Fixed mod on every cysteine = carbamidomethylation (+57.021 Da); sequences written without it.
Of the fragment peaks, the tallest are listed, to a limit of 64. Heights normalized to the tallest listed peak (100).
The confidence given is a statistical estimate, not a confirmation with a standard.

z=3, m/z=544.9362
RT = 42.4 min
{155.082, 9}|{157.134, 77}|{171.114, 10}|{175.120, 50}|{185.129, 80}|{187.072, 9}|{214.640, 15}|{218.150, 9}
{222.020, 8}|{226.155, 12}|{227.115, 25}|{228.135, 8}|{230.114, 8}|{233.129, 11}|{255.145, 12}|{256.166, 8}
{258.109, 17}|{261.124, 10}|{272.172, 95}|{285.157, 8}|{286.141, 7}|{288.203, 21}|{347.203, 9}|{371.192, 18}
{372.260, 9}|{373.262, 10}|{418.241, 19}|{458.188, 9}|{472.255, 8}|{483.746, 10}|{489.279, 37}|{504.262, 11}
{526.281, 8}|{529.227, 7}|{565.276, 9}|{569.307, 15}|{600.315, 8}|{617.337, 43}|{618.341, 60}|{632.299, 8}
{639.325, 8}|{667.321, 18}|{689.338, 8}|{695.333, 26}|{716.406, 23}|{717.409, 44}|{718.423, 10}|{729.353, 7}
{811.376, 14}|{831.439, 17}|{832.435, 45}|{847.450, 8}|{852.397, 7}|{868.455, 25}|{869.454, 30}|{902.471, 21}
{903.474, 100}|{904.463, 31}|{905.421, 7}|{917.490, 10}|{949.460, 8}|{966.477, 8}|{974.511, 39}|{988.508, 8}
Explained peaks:
m/z 175.120: y1+ +R
m/z 272.172: y2+ +P
m/z 214.640: y3++ +R
m/z 966.477: y7+
m/z 483.746: y7++
m/z 565.276: y8++ +Y
m/z 695.333: y10++ +PY
m/z 504.262: b4+
m/z 667.321: b5+ +Y
m/z 255.145: y2-NH3+
m/z 689.338: y5-NH3+
m/z 852.397: y6-NH3+
m/z 949.460: y7-NH3+
m/z 227.115: b2-NH3+
m/z 639.325: a5+
Rank 1: SRPYYPYYDRPR [0.99]
Modifications: none
Monoisotopic mass: 1631.7845 Da
Error: +1.4 ppm
Bond coverage: 6 of 11
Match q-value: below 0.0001
Precursor neutral mass: 1631.787 Da
Order not shown by the fragments: S1-R2, P3-Y4, P6-D9
Likely also present: LAADVQAAATR [z=2] - b2+ 185.129, b3+ 256.166, y3+ 347.203, b4+ 371.192, y4+ 418.241, y5+ 489.279, y6+ 617.337, y7+ 716.406, y8+ 831.439, y9+ 902.471

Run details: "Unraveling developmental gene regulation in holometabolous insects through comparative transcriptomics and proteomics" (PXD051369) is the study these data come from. Origin (species): Bombyx mori. Experimental condition: material: whole animal; time: pupa, day 3 post-pupation; stage: pupa. Peptides were produced with trypsin as the protease. Precursors were fragmented using HCD; instrument: Orbitrap Exploris 480.